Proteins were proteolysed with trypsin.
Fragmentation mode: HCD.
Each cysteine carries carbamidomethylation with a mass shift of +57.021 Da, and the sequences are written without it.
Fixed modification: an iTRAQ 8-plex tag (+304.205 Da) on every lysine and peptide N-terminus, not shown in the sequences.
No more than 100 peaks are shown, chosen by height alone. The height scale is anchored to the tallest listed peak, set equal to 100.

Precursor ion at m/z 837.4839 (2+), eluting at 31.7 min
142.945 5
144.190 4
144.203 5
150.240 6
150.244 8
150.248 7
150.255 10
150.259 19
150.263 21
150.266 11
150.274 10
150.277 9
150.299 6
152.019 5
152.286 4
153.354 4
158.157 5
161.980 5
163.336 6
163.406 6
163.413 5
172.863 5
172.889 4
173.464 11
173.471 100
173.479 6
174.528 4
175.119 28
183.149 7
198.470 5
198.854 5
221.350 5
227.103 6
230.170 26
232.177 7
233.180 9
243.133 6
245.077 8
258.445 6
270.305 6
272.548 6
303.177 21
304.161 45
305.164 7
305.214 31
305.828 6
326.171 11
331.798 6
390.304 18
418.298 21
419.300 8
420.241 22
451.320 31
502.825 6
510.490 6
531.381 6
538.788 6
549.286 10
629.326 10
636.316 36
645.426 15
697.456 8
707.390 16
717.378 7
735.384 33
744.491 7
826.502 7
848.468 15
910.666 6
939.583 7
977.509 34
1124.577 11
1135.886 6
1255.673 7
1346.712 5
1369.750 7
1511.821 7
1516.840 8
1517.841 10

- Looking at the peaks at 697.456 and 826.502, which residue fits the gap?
  The difference is 129.046, which corresponds to glutamate (E), residue mass 129.043.

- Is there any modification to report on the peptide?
  No, none.

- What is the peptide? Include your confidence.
  DESVLEFVK
Match confidence: 99%

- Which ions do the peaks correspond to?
  y1 451.320, y3 697.456, y4 826.502, y5 939.583, b1 420.241, b2 549.286, b3 636.316, b4 735.384, b5 848.468, b6 977.509, b7 1124.577, b4-H2O 717.378, a4 707.390, whole tag 305.214

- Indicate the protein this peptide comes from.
  Prolyl 3,4-dihydroxylase TPA1 (TPA1, P40032), residues 605 to 613.